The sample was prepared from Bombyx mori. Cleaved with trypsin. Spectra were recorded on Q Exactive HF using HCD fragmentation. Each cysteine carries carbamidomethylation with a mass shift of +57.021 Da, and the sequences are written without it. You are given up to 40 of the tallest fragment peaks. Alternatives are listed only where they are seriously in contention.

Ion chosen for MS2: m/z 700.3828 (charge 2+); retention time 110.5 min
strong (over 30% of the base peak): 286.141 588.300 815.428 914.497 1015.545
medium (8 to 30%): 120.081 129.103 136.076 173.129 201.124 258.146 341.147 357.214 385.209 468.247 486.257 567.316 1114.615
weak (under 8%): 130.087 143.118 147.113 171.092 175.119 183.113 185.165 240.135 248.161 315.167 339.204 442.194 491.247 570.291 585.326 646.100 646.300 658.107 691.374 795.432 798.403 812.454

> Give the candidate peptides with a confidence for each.
1) GDLVTVNLPGGETK (confidence 0.99)

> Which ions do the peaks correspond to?
  588.300 y_6
  1015.545 y_10
  815.428 y_8
  286.141 b_3
  914.497 y_9
  129.103 y_1-H2O
  385.209 b_4
  1114.615 y_11
  468.247 b_5-H2O
  201.124 int VT
  341.147 int PGGE
  567.316 b_6-H2O
  486.257 b_5
  357.214 a_4
  258.146 a_3
  173.129 int VT-CO
  248.161 y_2
  812.454 b_8
  147.113 y_1
  570.291 y_6-H2O
  315.167 int TVN
  691.374 precursor-H2O^2
  585.326 b_6
  130.087 y_1-NH3
  491.247 y_5
  795.432 b_8-NH3
  442.194 int PGGET
  798.403 y_8-NH3
  183.113 int VT-H2O

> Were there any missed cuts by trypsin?
No, none.